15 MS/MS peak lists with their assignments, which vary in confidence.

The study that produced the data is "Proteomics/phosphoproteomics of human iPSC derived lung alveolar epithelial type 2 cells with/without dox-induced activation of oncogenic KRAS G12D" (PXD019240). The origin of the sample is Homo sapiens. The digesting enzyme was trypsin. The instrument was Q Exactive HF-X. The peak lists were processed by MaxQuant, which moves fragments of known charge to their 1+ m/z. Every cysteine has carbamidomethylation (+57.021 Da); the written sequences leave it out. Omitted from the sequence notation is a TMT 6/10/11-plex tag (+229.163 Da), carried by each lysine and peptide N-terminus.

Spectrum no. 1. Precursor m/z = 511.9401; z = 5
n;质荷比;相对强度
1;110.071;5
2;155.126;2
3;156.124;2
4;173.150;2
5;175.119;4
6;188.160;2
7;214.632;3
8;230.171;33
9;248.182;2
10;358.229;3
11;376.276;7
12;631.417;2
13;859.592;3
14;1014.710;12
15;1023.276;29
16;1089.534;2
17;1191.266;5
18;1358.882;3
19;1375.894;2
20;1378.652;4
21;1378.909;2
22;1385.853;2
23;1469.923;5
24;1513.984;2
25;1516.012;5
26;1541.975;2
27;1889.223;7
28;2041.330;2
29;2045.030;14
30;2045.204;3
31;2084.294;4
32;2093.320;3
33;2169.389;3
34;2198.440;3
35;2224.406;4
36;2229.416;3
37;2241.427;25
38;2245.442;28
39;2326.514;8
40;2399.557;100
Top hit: QLNNQKKPALKK
How sure: 90%
Also possible: -
Marked peaks:
m/z 230.17: cleaved tag
m/z 358.23: b1
m/z 376.28: y1
m/z 1014.71: y5
m/z 1513.98: a7
m/z 1541.98: b7
m/z 2198.44: y11

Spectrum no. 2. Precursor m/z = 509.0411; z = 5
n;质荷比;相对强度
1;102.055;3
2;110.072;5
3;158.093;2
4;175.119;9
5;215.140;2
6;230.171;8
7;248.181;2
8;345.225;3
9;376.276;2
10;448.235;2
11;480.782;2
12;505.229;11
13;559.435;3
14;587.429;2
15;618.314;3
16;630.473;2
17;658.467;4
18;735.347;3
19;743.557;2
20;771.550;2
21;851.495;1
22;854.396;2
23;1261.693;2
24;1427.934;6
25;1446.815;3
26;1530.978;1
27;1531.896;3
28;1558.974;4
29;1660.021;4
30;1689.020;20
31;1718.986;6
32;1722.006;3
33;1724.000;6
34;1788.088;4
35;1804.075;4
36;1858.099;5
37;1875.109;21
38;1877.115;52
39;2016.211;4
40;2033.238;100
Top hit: CDLELETNGRDHHTADLCR
How sure: 90%
Also possible: -
Marked peaks:
m/z 102.06: imm E
m/z 110.07: imm H
m/z 158.09: y1-NH3
m/z 175.12: y1
m/z 230.17: cleaved tag
m/z 448.24: y3
m/z 505.23: b2
m/z 618.31: b3
m/z 735.35: y6
m/z 854.40: y7-H2O

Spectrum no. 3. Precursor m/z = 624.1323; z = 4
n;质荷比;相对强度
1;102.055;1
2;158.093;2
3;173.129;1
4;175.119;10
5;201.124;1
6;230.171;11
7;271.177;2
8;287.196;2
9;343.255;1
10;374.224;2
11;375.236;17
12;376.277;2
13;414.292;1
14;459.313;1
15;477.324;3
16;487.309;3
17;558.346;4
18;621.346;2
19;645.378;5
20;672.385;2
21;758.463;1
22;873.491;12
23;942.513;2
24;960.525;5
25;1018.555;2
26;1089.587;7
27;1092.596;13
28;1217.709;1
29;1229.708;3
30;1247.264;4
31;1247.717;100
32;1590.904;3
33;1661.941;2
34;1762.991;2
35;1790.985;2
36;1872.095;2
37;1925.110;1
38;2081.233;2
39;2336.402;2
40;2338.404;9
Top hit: LAPEYEKAAKELSK
How sure: 90%
Also possible: -
Marked peaks:
m/z 102.06: imm E
m/z 230.17: cleaved tag
m/z 343.26: b1
m/z 376.28: y1
m/z 414.29: b2
m/z 645.38: b7++
m/z 672.39: b8-NH3++
m/z 1247.26: p++

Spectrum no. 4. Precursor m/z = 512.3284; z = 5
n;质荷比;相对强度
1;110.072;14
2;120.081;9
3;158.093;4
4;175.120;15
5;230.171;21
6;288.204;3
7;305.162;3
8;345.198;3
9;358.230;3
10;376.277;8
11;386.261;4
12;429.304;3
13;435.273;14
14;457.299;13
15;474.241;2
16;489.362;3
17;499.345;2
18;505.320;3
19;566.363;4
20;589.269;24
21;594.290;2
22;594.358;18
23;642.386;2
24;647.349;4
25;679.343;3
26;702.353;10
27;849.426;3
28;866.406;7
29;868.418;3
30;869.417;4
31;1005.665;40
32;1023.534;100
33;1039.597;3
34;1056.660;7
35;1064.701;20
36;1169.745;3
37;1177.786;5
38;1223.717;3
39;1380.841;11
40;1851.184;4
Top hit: AGVHIKLPNLGKHEK
How sure: 99%
Also possible: -
Marked peaks:
m/z 110.07: imm H
m/z 230.17: cleaved tag
m/z 358.23: b2
m/z 376.28: y1
m/z 429.30: a3
m/z 457.30: b3
m/z 505.32: y2
m/z 566.36: a4
m/z 594.36: b4
m/z 1056.66: y5
m/z 1064.70: b6
m/z 1169.75: y6
m/z 1177.79: b7
m/z 1380.84: y8
m/z 1851.18: y10

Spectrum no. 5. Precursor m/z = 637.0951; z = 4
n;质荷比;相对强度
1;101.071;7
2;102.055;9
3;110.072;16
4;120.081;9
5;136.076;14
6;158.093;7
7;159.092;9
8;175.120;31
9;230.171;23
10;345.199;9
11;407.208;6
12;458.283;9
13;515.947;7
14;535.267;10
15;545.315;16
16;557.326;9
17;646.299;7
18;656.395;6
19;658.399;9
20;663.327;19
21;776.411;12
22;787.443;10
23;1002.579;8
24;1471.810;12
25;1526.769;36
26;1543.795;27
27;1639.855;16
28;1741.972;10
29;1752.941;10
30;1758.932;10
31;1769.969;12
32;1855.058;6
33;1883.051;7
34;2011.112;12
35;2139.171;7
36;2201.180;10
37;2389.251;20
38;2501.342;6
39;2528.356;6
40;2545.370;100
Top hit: DLSLEVDRDRDLLIQQTMR
How sure: 99%
Also possible: -
Marked peaks:
m/z 101.07: imm Q
m/z 102.06: imm E
m/z 158.09: y1-NH3
m/z 175.12: y1
m/z 230.17: cleaved tag
m/z 345.20: b1
m/z 407.21: y3
m/z 458.28: b2
m/z 535.27: y4
m/z 545.32: b3
m/z 646.30: y5-NH3
m/z 658.40: b4
m/z 663.33: y5
m/z 776.41: y6
m/z 787.44: b5
m/z 1002.58: y8
m/z 1526.77: b11-NH3
m/z 1543.80: b11
m/z 1639.86: b12-NH3
m/z 1741.97: a13
m/z 1752.94: b13-NH3
m/z 1758.93: y14
m/z 1769.97: b13
m/z 1855.06: a14
m/z 1883.05: b14
m/z 2011.11: b15
m/z 2139.17: b16
m/z 2201.18: y18
m/z 2545.37: p

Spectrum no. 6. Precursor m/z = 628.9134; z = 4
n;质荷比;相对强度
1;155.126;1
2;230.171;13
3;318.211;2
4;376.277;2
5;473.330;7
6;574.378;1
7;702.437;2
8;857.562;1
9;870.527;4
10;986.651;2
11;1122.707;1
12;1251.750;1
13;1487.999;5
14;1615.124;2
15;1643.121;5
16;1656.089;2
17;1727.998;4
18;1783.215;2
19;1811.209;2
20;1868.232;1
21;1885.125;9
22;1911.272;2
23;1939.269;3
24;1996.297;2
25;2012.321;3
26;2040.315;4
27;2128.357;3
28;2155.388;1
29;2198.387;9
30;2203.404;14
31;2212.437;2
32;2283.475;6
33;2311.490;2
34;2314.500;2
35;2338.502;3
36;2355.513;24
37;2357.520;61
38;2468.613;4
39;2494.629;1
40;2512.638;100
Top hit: AGAAKAKKPAGATPK
How sure: 90%
Also possible: -
Marked peaks:
m/z 230.17: cleaved tag
m/z 376.28: y1
m/z 473.33: y2
m/z 574.38: y3
m/z 702.44: y5
m/z 857.56: b5
m/z 870.53: y7
m/z 1615.12: a8
m/z 1643.12: b8
m/z 1656.09: y10
m/z 1783.22: a10
m/z 1811.21: b10
m/z 1868.23: b11
m/z 1911.27: a12
m/z 1939.27: b12
m/z 2012.32: a13
m/z 2040.32: b13
m/z 2212.44: y14
m/z 2512.64: p

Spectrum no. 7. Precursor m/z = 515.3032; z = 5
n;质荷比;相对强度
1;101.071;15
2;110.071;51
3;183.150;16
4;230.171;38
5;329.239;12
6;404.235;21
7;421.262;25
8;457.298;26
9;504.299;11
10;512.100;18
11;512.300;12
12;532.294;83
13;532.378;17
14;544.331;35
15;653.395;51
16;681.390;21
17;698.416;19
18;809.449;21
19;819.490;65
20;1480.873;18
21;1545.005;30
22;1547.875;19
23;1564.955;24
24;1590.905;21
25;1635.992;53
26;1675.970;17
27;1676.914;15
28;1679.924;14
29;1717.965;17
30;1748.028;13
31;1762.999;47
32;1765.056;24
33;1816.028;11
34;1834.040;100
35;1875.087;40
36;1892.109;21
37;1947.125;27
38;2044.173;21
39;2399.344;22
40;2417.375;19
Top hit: VQSHQQASEEKKEK
How sure: 99%
Also possible: -
Marked peaks:
m/z 101.07: imm Q
m/z 110.07: imm H
m/z 230.17: cleaved tag
m/z 329.24: b1
m/z 457.30: b2
m/z 544.33: b3
m/z 653.40: a4
m/z 681.39: b4
m/z 809.45: b5
m/z 1564.96: y7
m/z 1635.99: y8
m/z 1875.09: y10-NH3
m/z 1892.11: y10

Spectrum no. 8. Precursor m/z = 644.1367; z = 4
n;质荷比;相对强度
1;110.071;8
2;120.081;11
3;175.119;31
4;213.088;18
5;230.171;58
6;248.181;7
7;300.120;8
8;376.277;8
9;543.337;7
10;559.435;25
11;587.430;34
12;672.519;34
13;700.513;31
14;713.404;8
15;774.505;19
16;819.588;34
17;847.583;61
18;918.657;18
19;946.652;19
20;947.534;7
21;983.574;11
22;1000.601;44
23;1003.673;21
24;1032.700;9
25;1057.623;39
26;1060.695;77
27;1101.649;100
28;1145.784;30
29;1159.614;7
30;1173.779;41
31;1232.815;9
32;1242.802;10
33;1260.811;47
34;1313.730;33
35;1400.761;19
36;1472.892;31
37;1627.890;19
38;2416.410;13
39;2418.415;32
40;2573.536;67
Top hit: KIFVGGLSPDTPEEKIR
How sure: 99%
Also possible: -
Marked peaks:
m/z 120.08: imm F
m/z 175.12: y1
m/z 213.09: internal-PD
m/z 230.17: cleaved tag
m/z 300.12: internal-SPD
m/z 559.44: a1
m/z 587.43: b1
m/z 672.52: a2
m/z 700.51: b2
m/z 713.40: internal-PEEK
m/z 774.51: y4
m/z 819.59: a3
m/z 847.58: b3
m/z 918.66: a4
m/z 946.65: b4
m/z 983.57: y6-NH3
m/z 1000.60: y6
m/z 1003.67: b5
m/z 1032.70: a6
m/z 1060.70: b6
m/z 1101.65: y7
m/z 1145.78: a7
m/z 1173.78: b7
m/z 1232.82: a8
m/z 1242.80: b8-H2O
m/z 1260.81: b8
m/z 1313.73: y9
m/z 1400.76: y10
m/z 1472.89: b10
m/z 1627.89: y13
m/z 2573.54: p

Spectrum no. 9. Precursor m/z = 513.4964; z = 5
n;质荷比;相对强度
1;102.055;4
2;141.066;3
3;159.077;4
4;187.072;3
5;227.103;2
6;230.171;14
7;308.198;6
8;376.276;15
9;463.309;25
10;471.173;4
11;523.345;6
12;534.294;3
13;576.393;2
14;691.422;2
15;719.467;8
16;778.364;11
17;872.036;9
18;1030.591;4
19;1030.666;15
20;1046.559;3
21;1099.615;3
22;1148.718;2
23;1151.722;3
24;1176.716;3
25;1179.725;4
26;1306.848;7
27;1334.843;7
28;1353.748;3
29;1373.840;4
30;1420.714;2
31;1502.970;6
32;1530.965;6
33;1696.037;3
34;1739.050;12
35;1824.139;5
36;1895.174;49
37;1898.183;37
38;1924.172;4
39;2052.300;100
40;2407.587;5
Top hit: RPFLASECTELPKAEK
How sure: 90%
Also possible: -
Marked peaks:
m/z 102.06: imm E
m/z 230.17: cleaved tag
m/z 376.28: y1
m/z 1030.59: b7
m/z 1030.67: y5
m/z 1373.84: y8
m/z 1420.71: b10

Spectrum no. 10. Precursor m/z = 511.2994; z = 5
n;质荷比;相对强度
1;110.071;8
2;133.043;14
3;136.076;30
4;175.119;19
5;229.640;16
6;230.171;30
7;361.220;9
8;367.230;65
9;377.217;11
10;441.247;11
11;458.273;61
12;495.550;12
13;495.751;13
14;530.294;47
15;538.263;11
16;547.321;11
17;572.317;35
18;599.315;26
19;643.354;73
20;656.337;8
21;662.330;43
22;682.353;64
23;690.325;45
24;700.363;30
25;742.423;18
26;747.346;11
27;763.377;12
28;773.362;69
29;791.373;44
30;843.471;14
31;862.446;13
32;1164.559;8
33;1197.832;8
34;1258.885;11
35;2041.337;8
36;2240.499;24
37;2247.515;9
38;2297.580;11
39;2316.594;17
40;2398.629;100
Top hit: HQQLSGLHKQNLEIHRR
How sure: 60%
Also possible: -
Marked peaks:
m/z 110.07: imm H
m/z 175.12: y1
m/z 230.17: cleaved tag
m/z 367.23: b1

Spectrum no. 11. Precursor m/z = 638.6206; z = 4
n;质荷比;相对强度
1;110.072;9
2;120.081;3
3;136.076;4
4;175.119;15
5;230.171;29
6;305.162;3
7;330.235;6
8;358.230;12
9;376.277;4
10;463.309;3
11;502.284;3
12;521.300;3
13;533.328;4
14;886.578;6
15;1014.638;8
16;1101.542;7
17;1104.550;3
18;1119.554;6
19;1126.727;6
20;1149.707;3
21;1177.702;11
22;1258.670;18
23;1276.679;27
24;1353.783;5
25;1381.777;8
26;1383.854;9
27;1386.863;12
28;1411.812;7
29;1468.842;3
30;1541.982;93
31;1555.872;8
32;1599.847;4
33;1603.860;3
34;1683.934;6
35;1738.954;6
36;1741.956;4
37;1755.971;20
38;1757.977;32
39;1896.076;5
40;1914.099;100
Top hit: KLADQYPHLHNAELSK
How sure: 90%
Also possible: -
Marked peaks:
m/z 110.07: imm H
m/z 136.08: imm Y
m/z 230.17: cleaved tag
m/z 376.28: y1
m/z 463.31: y2
m/z 886.58: b4
m/z 1014.64: b5
m/z 1149.71: a6
m/z 1177.70: b6
m/z 1411.81: b8
m/z 1757.98: b11-H2O

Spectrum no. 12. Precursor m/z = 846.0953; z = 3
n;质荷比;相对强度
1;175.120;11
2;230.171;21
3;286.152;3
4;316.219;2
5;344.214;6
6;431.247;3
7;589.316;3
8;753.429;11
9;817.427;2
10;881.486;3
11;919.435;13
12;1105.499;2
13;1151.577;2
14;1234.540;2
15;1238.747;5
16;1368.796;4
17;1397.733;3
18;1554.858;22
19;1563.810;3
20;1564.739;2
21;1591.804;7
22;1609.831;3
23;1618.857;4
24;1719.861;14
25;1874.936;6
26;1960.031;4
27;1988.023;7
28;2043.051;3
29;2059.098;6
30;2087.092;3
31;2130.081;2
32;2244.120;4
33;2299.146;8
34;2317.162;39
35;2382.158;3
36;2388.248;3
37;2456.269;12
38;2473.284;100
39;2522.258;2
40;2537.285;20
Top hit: NSGTQSDGEEKQPGLVM(ox)ER
How sure: 98%
Also possible: -
Marked peaks:
m/z 175.12: y1
m/z 230.17: cleaved tag
m/z 286.15: y2-H2O
m/z 316.22: a1
m/z 344.21: b1
m/z 431.25: b2
m/z 589.32: b4
m/z 753.43: y7-CH4SO
m/z 817.43: y7
m/z 881.49: y8-CH4SO
m/z 919.44: b7
m/z 1105.50: b9
m/z 1234.54: b10
m/z 1238.75: y9-CH4SO
m/z 1563.81: a11
m/z 1591.80: b11
m/z 1719.86: b12

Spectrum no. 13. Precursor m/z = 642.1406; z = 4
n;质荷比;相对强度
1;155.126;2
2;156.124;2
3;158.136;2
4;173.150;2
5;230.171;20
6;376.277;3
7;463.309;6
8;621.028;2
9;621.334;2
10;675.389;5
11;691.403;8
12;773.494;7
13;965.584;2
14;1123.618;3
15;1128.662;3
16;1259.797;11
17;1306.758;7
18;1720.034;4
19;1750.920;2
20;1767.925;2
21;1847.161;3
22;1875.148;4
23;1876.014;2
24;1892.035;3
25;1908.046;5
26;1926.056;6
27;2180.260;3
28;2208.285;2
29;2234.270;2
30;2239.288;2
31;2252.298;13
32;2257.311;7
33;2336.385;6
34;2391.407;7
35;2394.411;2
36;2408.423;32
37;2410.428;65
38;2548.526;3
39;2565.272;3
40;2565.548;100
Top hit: KAKEDSGNKPMSK
How sure: 90%
Also possible: -
Marked peaks:
m/z 230.17: cleaved tag
m/z 376.28: y1
m/z 463.31: y2
m/z 691.40: y4
m/z 1259.80: b5
m/z 1306.76: y8
m/z 1847.16: a9
m/z 1875.15: b9
m/z 2565.55: p

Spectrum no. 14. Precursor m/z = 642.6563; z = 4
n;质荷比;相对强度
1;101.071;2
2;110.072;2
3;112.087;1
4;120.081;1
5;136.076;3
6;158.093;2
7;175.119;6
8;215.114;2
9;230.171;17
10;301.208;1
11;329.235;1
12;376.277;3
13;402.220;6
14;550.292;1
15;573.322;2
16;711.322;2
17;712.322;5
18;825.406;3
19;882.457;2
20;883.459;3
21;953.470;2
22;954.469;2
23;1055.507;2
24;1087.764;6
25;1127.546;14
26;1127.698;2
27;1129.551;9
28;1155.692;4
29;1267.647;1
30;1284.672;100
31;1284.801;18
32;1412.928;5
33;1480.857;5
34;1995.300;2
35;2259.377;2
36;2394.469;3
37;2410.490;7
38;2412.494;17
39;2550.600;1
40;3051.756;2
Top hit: ANASPQKPLDLKQLK
How sure: 90%
Also possible: -
Marked peaks:
m/z 101.07: imm Q
m/z 230.17: cleaved tag
m/z 301.21: b1
m/z 376.28: y1
m/z 573.32: b4
m/z 1087.76: y5
m/z 1127.70: a7
m/z 1155.69: b7
m/z 1412.93: y8
m/z 1480.86: b10
m/z 1995.30: y11

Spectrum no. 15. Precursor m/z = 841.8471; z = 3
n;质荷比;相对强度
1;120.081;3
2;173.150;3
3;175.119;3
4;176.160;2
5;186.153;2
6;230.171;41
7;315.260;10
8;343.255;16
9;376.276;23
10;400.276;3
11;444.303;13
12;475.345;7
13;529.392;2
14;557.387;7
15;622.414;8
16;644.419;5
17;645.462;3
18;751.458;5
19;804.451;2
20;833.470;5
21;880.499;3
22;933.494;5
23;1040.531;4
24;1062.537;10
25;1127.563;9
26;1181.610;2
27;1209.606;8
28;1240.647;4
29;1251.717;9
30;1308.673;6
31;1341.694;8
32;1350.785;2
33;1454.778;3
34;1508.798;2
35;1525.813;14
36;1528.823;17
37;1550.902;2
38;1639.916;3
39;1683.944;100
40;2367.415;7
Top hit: FKGPFTDVVTTNLKLR
How sure: 90%
Also possible: -
Marked peaks:
m/z 120.08: imm F
m/z 175.12: y1
m/z 230.17: cleaved tag
m/z 645.46: y3
m/z 1251.72: b7
m/z 1350.79: b8
m/z 1550.90: b10